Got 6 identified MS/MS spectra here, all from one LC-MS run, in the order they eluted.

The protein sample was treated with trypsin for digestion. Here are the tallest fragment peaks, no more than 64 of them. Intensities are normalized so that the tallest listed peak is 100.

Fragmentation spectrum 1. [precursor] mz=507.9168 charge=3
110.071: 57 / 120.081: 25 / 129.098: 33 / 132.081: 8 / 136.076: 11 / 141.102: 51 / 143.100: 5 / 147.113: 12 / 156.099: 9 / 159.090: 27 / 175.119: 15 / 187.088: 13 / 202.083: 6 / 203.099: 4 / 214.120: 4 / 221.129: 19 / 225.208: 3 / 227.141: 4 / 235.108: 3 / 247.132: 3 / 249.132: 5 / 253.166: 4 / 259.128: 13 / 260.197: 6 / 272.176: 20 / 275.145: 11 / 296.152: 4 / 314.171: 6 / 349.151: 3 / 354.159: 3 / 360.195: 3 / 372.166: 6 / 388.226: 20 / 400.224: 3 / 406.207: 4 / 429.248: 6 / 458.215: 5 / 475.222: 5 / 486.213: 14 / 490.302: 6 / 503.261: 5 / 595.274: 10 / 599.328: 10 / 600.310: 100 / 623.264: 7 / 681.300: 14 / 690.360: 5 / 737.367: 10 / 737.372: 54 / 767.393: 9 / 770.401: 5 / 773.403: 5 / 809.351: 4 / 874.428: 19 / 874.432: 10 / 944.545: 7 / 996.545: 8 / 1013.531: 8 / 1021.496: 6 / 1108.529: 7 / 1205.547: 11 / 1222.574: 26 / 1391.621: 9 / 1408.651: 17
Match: LWNSFHHPDNVR (almost certain)
Chemical formula: C69H96N22O18; Calculated mass: 1520.7273 Da; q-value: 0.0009
Peaks accounted for: 600.310 [y5], 110.071 [immonium H], 159.090 [immonium W], 1222.574 [y10], 120.081 [immonium F], 388.226 [y3], 272.176 [a2], 874.428 [y7], 1408.651 [y11], 175.119 [y1], 486.213 [NSFH internal], 1205.547 [y10-NH3], 737.367 [y6], 1391.621 [y11-NH3], 1108.529 [y9], 372.166 [SFH internal], 1021.496 [y8], 202.083 [NS internal], 503.261 [y4], 214.120 [NV internal], 349.151 [NSF internal], 354.159 [SFH-H2O internal], 235.108 [SF internal]

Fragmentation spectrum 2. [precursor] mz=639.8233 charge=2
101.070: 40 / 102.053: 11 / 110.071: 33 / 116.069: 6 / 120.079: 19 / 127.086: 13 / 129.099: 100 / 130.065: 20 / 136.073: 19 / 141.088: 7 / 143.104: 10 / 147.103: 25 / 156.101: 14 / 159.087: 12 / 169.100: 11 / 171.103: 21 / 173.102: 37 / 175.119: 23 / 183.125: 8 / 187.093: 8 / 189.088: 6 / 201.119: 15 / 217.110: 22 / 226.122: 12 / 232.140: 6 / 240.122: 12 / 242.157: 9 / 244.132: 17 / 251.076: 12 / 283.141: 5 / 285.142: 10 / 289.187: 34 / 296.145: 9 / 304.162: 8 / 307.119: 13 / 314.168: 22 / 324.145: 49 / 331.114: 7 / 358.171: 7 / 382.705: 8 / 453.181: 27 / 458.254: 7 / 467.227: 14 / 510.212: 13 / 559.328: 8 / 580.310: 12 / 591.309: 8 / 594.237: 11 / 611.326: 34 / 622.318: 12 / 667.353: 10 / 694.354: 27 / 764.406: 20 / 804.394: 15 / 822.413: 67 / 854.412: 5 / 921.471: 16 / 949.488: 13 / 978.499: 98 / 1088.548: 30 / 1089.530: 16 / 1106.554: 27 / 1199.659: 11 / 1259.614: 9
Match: TAQGVQNLYER (almost certain)
Chemical formula: C54H87N17O19; Calculated mass: 1277.6364 Da; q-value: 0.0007
Peaks accounted for: 978.499 [y8], 822.413 [y6], 101.070 [immonium Q], 1088.548 [y9-H2O], 694.354 [y5], 1106.554 [y9], 175.119 [y1], 136.073 [immonium Y], 1089.530 [y9-NH3], 921.471 [y7], 804.394 [y6-H2O], 467.227 [y3], 580.310 [y4], 304.162 [y2], 358.171 [b4], 283.141 [b3-H2O]

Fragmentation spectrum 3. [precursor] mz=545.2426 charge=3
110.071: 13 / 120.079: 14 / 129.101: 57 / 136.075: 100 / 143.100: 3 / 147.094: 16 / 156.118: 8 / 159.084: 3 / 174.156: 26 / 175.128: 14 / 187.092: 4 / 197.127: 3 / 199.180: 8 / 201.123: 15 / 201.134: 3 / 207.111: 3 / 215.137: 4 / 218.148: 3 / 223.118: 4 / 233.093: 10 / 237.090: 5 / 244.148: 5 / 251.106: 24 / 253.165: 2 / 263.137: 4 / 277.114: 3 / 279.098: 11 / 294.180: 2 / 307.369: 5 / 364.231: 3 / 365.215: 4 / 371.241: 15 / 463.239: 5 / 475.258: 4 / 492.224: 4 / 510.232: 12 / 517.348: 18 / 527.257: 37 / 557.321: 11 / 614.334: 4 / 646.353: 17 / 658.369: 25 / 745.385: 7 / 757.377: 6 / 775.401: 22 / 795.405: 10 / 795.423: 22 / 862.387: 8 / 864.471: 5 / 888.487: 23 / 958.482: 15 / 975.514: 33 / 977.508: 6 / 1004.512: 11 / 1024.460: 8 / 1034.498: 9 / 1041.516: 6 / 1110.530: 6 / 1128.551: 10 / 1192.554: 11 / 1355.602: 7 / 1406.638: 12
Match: YDYSM[+15.9949]YHTWPVR (almost certain)
Chemical formula: C76H100N18O21S; Calculated mass: 1632.7031 Da; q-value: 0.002
Peaks accounted for: 136.075 [immonium Y], 658.369 [y5], 251.106 [a2], 795.423 [y6], 371.241 [y3], 958.482 [y7], 110.071 [immonium H], 279.098 [b2], 557.321 [y4], 1192.554 [y9], 1128.551 [y9-CH4SO], 1355.602 [y10]

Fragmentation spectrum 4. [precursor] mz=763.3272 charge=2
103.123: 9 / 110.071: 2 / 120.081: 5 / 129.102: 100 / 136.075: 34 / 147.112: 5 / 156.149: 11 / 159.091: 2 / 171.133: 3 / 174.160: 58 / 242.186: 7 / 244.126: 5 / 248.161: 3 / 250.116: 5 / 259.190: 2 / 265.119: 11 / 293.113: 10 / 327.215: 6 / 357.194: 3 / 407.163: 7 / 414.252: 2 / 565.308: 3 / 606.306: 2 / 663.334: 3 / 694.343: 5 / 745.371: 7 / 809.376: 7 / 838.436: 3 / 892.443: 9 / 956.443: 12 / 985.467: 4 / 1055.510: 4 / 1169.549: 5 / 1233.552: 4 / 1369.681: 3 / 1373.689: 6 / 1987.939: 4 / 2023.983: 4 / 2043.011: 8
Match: YENYFDEM[+15.9949]GLTK (almost certain)
Chemical formula: C68H96N14O24S; Calculated mass: 1524.6443 Da; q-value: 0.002
Peaks accounted for: 129.102 [y1-H2O], 136.075 [immonium Y], 956.443 [y8], 265.119 [a2], 293.113 [b2], 892.443 [y8-CH4SO], 809.376 [y7], 745.371 [y7-CH4SO], 407.163 [b3], 147.112 [y1], 120.081 [immonium F], 1169.549 [y10-CH4SO], 694.343 [y6], 1233.552 [y10], 1055.510 [y9-CH4SO], 565.308 [y5], 248.161 [y2]

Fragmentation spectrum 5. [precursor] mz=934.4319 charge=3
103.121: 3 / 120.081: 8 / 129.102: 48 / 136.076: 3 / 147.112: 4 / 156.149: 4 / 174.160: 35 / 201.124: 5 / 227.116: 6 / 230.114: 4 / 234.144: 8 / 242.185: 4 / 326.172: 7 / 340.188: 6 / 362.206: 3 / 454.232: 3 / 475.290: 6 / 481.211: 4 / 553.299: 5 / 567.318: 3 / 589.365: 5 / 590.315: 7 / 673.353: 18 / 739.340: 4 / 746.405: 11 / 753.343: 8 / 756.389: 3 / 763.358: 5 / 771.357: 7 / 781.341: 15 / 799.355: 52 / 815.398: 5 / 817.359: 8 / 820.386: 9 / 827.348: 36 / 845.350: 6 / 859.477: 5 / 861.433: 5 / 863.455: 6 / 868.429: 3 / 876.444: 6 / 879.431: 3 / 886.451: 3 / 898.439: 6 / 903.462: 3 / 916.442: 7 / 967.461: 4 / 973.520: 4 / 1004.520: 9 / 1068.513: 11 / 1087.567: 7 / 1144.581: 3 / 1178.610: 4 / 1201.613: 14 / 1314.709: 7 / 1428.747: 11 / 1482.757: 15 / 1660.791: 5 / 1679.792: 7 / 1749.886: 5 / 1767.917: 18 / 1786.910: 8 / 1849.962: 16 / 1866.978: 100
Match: TVTYATQTSSGSFSDSITFM[+15.9949]PLDNSK (highly likely)
Chemical formula: C120H185N29O46S; Calculated mass: 2800.2749 Da; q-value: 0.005
Peaks accounted for: 129.102 [y1-H2O], 673.353 [y6], 1068.513 [y9], 820.386 [y7], 120.081 [immonium F], 234.144 [y2], 201.124 [b2], 967.461 [y8], 147.112 [y1], 903.462 [y8-CH4SO], 136.076 [immonium Y], 756.389 [y7-CH4SO]

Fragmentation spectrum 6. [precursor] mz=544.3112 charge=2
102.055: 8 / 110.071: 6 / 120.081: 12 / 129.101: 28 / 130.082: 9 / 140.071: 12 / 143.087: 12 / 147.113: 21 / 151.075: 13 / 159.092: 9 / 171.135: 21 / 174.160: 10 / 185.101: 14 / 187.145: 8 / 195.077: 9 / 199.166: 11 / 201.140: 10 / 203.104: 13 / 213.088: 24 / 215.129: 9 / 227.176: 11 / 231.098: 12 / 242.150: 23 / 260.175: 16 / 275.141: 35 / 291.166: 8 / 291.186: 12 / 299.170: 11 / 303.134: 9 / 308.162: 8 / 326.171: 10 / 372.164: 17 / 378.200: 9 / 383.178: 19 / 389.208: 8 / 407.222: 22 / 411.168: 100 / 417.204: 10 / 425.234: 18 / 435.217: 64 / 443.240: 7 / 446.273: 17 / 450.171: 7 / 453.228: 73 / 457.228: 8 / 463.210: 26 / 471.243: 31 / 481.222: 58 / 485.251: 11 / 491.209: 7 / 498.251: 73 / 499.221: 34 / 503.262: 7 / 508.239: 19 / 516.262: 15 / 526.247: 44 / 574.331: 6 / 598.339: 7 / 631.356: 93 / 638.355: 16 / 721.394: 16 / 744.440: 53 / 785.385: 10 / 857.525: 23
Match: ETLLGQWLK (almost certain)
Chemical formula: C51H82N12O14; Calculated mass: 1086.6073 Da; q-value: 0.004
Peaks accounted for: 631.356 [y5], 744.440 [y6], 129.101 [y1-H2O], 213.088 [b2-H2O], 857.525 [y7], 147.113 [y1], 372.164 [GQW internal], 446.273 [y3], 203.104 [a2], 231.098 [b2], 299.170 [LGQ internal], 485.251 [LGQW internal], 326.171 [b3-H2O], 159.092 [immonium W], 102.055 [a1], 574.331 [y4]